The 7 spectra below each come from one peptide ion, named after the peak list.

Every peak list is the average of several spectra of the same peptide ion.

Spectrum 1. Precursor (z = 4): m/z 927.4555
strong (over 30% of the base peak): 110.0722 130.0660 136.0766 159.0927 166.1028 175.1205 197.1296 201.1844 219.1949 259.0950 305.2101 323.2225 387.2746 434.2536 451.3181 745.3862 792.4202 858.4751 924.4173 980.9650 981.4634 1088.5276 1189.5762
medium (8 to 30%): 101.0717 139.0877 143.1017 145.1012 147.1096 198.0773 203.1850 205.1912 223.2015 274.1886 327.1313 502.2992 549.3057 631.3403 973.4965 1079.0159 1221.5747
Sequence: (+304.21)-ENPFWQDMTEQHLPVLFTTDDLNEDIVR
Match confidence: very strong
Mods: an iTRAQ 8-plex tag on the N-terminus
Species: Escherichia coli
Fragment assignments: y1 = 175.1205, y2 = 274.1886, y3 = 387.2746, y4 = 502.2992, y5 = 631.3403, y6 = 745.3862, y7 = 858.4751, y8 = 973.4965, y9 = 1088.5276, y10 = 1189.5762, b1 = 434.2536, b4 = 792.4202, b7 = 1221.5747, b12^2 = 924.4173, b13^2 = 980.9650, b15^2 = 1079.0159, PV internal = 197.1296, Imm-Q = 101.0717, Imm-H = 110.0722, Imm-W = 159.0927, cleaved tag = 305.2101, b13^2+i = 981.4634

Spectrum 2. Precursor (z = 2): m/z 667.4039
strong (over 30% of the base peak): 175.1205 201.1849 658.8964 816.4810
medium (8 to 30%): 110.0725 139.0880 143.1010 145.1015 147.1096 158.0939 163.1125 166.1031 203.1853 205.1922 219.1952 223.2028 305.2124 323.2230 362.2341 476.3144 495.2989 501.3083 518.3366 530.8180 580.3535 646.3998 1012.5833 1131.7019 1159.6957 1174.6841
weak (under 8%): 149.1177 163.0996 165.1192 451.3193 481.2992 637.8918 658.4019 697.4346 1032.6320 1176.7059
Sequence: (+304.21)-GRPVFQAVR
Match confidence: very strong
Mods: an iTRAQ 8-plex tag on the N-terminus
Species: Escherichia coli
Fragment assignments: y1 = 175.1205, y7 = 816.4810, b1 = 362.2341, b2 = 518.3366, b6^2 = 495.2989, b7^2 = 530.8180, b8 = 1159.6957, b8^2 = 580.3535, y1-17 = 158.0939, b2-17 = 501.3083, b4-17 = 697.4346, a8 = 1131.7019, prec-18^2 = 658.4019, prec-17^2 = 658.8964, cleaved tag = 305.2124

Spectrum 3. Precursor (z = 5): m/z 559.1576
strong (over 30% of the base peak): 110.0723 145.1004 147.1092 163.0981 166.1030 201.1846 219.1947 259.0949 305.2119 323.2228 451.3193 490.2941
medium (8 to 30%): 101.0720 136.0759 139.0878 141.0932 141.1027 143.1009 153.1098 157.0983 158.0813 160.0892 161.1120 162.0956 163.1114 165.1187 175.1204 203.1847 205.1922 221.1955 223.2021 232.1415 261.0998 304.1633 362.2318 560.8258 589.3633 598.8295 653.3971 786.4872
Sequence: (+304.21)-GQVLAK(+304.21)PGTIK(+304.21)PHTK(+304.21)
Match confidence: strong
Mods: an iTRAQ 8-plex tag on the N-terminus, an iTRAQ 8-plex tag on K6, an iTRAQ 8-plex tag on K11 and an iTRAQ 8-plex tag on K15
Fragment assignments: y1 = 451.3193, y4 = 786.4872, b1 = 362.2318, b2 = 490.2941, b3 = 589.3633, Imm-Q = 101.0720, Imm-H = 110.0723, cleaved tag = 305.2119

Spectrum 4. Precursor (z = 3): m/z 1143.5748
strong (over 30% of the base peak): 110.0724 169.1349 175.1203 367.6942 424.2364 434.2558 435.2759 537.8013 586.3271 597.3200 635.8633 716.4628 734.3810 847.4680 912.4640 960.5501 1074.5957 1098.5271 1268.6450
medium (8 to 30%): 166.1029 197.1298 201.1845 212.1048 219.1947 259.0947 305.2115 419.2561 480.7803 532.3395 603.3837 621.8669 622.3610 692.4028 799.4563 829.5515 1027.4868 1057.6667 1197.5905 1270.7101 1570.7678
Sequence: (+304.21)-EYHLLNPVIVDC(+57.02)TSSQAVADQYADFLR
Match confidence: very strong
Mods: an iTRAQ 8-plex tag on the N-terminus and carbamidomethylation on C12
Species: Escherichia coli
Fragment assignments: y1 = 175.1203, y3 = 435.2759, y7 = 912.4640, y8 = 1027.4868, y9 = 1098.5271, y10 = 1197.5905, y11 = 1268.6450, y14 = 1570.7678, b1 = 434.2558, b2 = 597.3200, b3 = 734.3810, b3^2 = 367.6942, b4 = 847.4680, b4^2 = 424.2364, b5 = 960.5501, b5^2 = 480.7803, b6 = 1074.5957, b6^2 = 537.8013, b7^2 = 586.3271, b8 = 1270.7101, b8^2 = 635.8633, b9^2 = 692.4028, b11^2 = 799.4563, PV-28 internal = 169.1349, PV internal = 197.1298, NP internal = 212.1048, Imm-H = 110.0724, cleaved tag = 305.2115

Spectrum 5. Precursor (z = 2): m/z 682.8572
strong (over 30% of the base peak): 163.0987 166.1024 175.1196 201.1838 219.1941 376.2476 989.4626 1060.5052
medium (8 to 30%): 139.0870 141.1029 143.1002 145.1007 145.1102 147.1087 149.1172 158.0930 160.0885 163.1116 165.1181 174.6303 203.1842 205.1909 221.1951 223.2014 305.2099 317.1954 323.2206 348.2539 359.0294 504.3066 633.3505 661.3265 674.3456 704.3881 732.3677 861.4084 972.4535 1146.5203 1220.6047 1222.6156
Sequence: (+304.21)-AQEASQEAAR
Match confidence: very strong
Mods: an iTRAQ 8-plex tag on the N-terminus
Species: Escherichia coli
Fragment assignments: y1 = 175.1196, y3 = 317.1954, y6 = 661.3265, y7 = 732.3677, y8 = 861.4084, y9 = 989.4626, b1 = 376.2476, b2 = 504.3066, b3 = 633.3505, b4 = 704.3881, y1-17 = 158.0930, y9-17 = 972.4535, a1 = 348.2539, prec-17^2 = 674.3456, cleaved tag = 305.2099

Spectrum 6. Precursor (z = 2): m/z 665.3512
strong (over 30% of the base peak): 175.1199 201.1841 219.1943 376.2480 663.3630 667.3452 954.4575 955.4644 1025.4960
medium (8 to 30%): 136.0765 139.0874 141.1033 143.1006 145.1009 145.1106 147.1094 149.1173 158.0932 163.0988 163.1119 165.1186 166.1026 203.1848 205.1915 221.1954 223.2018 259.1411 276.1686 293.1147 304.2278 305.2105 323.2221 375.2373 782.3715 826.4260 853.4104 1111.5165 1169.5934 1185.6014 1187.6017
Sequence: (+304.21)-ATADYEVTR
Match confidence: very strong
Mods: an iTRAQ 8-plex tag on the N-terminus
Species: Escherichia coli
Fragment assignments: y1 = 175.1199, y2 = 276.1686, y3 = 375.2373, y5 = 667.3452, y6 = 782.3715, y7 = 853.4104, y8 = 954.4575, b1 = 376.2480, b4 = 663.3630, b5 = 826.4260, b6 = 955.4644, y1-17 = 158.0932, y2-17 = 259.1411, YE internal = 293.1147, Imm-Y = 136.0765, cleaved tag = 305.2105

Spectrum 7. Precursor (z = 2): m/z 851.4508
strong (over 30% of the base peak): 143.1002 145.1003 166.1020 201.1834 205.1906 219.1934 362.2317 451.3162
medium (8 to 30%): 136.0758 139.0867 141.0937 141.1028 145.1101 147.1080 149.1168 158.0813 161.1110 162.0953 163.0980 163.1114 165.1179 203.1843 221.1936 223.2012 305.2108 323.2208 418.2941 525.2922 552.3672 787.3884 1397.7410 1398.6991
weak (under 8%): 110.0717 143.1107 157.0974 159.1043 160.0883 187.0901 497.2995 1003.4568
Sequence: (+304.21)-GYFDSEFTK(+304.21)
Match confidence: very strong
Mods: an iTRAQ 8-plex tag on the N-terminus and an iTRAQ 8-plex tag on K9
Species: Escherichia coli
Fragment assignments: y1 = 451.3162, y2 = 552.3672, b1 = 362.2317, b2 = 525.2922, b4 = 787.3884, b6 = 1003.4568, a2 = 497.2995, Imm-Y = 136.0758, cleaved tag = 305.2108

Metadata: The origin of the sample is Escherichia coli. Peptide fragmentation: HCD.